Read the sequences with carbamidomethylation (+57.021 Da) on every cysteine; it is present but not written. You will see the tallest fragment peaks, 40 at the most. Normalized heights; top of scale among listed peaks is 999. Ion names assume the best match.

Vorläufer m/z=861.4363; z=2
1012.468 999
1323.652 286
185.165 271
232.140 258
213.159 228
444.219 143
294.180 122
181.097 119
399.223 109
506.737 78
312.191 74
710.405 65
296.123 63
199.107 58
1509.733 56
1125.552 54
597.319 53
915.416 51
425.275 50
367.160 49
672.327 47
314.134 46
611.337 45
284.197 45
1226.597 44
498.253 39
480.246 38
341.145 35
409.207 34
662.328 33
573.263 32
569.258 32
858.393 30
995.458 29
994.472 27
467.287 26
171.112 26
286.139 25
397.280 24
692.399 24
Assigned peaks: y2 +GR = 232.140 | y4 +PD = 444.219 | y5 +E = 573.263 | y6 +V = 672.327 | y8 +GE = 858.393 | y9 +G = 915.416 | y10 +P = 1012.468 | y10++ = 506.737 | y11 +L = 1125.552 | y12 +T = 1226.597 | y13 +P = 1323.652 | y13++ = 662.328 | b2 +LV = 213.159 | b3 +A = 284.197 | b4 +D = 399.223 | b6 +PT = 597.319 | b7 +L = 710.405 | b7-H2O = 692.399 | a2 = 185.165 | int(VA) = 171.112 | int(PT-H2O) = 181.097 | int(PT) = 199.107 | int(VAD) = 286.139 | int(PTL-H2O) = 294.180 | int(DPT-H2O) = 296.123 | int(PTL) = 312.191 | int(DPT) = 314.134 | int(PGGE) = 341.145 | int(PGGEVE) = 569.258
Possible peptides:
1. LVADPTLPGGEVEPDGR: 0.99
Mods: none | Molecular formula: C74H120N20O27 | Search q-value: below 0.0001 | Protein match: Replication protein (repA, Q5LKS5) | Protein's organism: Ruegeria pomeroyi | Neutral mass: 1720.858 Da

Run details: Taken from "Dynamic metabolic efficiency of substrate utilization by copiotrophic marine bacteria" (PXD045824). The study covers Alteromonas macleodii and Ruegeria pomeroyi DSS-3. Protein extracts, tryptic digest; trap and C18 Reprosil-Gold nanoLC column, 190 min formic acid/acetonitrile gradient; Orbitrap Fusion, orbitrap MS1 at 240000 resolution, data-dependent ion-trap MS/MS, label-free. Experimental condition: strain: DSS-3; material: cells; medium: acetate. Peptides were produced with trypsin as the protease. The measurements were made on Orbitrap Fusion.